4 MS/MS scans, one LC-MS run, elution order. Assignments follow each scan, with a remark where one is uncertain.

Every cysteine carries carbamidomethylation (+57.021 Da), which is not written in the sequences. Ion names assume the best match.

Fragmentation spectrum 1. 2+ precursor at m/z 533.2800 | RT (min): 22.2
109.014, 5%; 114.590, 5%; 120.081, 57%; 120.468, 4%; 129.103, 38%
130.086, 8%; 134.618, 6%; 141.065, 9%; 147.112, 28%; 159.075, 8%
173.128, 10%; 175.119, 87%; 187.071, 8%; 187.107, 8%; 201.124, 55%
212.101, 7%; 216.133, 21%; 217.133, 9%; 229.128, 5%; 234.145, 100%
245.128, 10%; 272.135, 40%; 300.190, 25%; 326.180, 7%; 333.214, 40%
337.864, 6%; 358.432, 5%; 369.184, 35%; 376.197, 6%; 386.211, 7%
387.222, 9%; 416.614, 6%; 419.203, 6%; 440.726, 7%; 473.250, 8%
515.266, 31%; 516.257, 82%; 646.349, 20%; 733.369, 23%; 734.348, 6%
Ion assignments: no ion series assigned
Putative peptide: none found

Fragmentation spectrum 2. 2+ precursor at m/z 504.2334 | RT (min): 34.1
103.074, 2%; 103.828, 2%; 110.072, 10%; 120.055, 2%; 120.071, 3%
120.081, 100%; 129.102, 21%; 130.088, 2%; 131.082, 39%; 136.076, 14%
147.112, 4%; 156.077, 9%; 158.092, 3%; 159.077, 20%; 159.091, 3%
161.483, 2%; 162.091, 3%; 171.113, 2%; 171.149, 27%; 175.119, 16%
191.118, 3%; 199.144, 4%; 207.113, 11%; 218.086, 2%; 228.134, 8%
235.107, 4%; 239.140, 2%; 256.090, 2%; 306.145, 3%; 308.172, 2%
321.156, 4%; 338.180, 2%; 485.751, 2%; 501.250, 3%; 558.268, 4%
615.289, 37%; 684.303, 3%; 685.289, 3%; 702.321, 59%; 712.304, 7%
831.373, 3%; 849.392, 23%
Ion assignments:
- 175.12: y1
- 338.18: y2
- 501.25: y3
- 558.27: y4
- 615.29: y5
- 702.32: y6
- 849.39: y7
- 159.08: b2
- 306.15: b3
- 158.09: y1-NH3
- 321.16: y2-NH3
- 684.30: y6-H2O
- 685.29: y6-NH3
- 831.37: y7-H2O
- 131.08: a2
- 207.11: internal FS-CO
- 235.11: internal FS
- 120.08: imm F
- 136.08: imm Y
Putative peptide: SAFSGGYYR
Est. probability: 99%
Competing matches: n/a
Theoretical neutral mass: 1006.4508 Da
Mass error: +1.4 ppm
Explained intensity: 74%
Protein: Mitochondrial import inner membrane translocase subunit TIM14 (DNAJC19, Q96DA6)
Organism: Homo sapiens

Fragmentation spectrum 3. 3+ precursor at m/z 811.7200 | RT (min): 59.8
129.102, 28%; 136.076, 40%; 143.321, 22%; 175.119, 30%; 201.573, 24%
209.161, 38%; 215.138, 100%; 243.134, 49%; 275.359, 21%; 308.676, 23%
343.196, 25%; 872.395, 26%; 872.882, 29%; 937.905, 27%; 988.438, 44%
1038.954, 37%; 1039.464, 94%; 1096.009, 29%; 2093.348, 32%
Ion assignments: no ion series assigned
Putative peptide: unknown

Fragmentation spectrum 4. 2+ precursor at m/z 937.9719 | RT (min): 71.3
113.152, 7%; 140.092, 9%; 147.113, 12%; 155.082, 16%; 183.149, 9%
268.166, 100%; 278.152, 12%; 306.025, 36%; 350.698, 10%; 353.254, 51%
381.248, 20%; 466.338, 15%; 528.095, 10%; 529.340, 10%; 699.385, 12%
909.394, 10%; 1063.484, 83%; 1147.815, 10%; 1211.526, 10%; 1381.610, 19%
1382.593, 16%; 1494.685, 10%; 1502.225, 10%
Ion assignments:
- 147.11: y1
- 278.15: y2
- 909.39: y7
- 1063.48: y9
- 1381.61: y12
- 1494.69: y13
- 268.17: b3
- 381.25: b4
- 183.15: a2
- 353.25: a4
- 155.08: internal PG
Putative peptide: LPGLLGNFPGPFEEEMK
Est. probability: 90%
Competing matches: n/a
Theoretical neutral mass: 1873.9284 Da
Mass error: +0.4 ppm
Explained intensity: 69%
Protein: Acid ceramidase (ASAH1, Q13510)
Organism: Homo sapiens

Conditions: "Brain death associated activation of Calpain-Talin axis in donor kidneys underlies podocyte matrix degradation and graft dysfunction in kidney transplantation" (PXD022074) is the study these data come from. Sample from Homo sapiens. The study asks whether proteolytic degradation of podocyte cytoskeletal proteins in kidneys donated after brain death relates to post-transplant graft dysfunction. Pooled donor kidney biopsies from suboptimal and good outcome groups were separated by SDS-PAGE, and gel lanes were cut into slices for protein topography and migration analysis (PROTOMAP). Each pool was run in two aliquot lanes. The sample: run type: fraction series; material: kidney cortex biopsy, pooled; fraction: gel slice 23. Proteins were proteolysed with trypsin. The mass spectrometer used for acquisition was Q Exactive HF.